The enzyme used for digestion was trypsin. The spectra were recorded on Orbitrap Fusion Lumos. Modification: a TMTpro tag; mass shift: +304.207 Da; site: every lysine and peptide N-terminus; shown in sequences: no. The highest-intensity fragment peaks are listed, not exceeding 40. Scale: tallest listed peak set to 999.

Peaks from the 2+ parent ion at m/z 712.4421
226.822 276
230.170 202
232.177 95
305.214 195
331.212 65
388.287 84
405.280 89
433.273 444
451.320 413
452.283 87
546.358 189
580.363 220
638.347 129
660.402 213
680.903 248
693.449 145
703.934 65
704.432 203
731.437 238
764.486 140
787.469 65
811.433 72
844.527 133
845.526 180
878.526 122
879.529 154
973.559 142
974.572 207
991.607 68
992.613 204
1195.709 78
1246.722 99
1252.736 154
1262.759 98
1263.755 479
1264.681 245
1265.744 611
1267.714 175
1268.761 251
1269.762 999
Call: QLNALEK
ID confidence: 0.99
Modifications: only the fixed ones | Elemental formula: C51[13C]14H112N12[15N]4O18 | Error: +0.3 ppm | Explained intensity: 34% | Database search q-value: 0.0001 | Observed mass: 1422.870 Da
Peak assignments:
b1+	433.273
y1+	451.320
b4+	731.437
y2+	580.363
b3+	660.402
intact tag	305.214
b2+	546.358
y3+	693.449
b6+	973.559
y4+	764.486
b5+	844.527
y5+	878.526
a1+	405.280
y6+	991.607
p-NH3++	703.934